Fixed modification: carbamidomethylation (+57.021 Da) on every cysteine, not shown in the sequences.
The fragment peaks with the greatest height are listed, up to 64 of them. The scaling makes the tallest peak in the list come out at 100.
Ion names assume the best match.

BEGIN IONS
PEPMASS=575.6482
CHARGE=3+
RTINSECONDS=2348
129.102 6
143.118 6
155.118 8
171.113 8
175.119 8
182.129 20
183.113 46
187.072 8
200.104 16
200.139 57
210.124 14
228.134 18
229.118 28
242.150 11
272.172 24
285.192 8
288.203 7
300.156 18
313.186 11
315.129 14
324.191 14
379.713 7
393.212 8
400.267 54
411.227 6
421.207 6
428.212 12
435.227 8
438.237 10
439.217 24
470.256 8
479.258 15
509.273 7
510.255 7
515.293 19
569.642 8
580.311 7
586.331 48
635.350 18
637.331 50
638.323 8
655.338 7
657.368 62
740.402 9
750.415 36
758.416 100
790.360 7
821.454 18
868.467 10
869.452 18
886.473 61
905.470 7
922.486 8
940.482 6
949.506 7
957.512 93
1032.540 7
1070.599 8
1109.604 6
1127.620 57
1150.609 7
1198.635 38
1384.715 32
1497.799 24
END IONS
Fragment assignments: int GL-CO (143.12), int GL (171.11), y1 (175.12), int DA (187.07), int AQ (200.10), a2 (200.14), b2-H2O (210.12), b2 (228.13), int LD (229.12), int AGL (242.15), y2 (272.17), int LDA (300.16), int LAQ (313.19), int DAAG (315.13), b3-NH3 (324.19), y7^2 (379.71), y3 (400.27), y8-NH3^2 (435.23), b4-H2O (438.24), b4-NH3 (439.22), y9-H2O^2 (470.26), y9^2 (479.26), b5-H2O (509.27), b5-NH3 (510.26), y4 (515.29), parent-H2O^3 (569.64), b6-H2O (580.31), y5 (586.33), y13^2 (635.35), b7-H2O (637.33), b7 (655.34), y6 (657.37), y7-H2O (740.40), b8-H2O (750.42), y7 (758.42), b9-H2O (821.45), y8-H2O (868.47), y8-NH3 (869.45), y8 (886.47), y9-NH3 (940.48), b10-H2O (949.51), y9 (957.51), y10 (1070.60), y11-H2O (1109.60), y11 (1127.62), y14 (1384.72), y15 (1497.80)
Ranked matches: {"QVLDAAGLAQTAADKPR": "very strong"}
PTMs: none
Elemental formula: C73H125N23O25
Calculated mass: 1723.9217 Da
Intensity explained: 84%
Backbone bonds with an ion: 14 of 16
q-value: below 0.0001
From protein: RBR-type E3 ubiquitin transferase (SMACR_05909, A0A8S8ZU33)
Taxon: Sordaria macrospora
Neutral mass: 1723.923 Da
Residues the ladder does not order: Q1-V2

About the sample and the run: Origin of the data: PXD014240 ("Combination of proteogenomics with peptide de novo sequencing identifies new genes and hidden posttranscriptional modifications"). The sample derives from Sordaria macrospora. Recorded for this sample: strain: R19027 (wild type); genotype: wild type; genome: PRJNA391581; material: mycelium; time: 7 days; medium: BMM liquid medium; method: trypsin digestion, pH 8. Proteolytic enzyme: trypsin.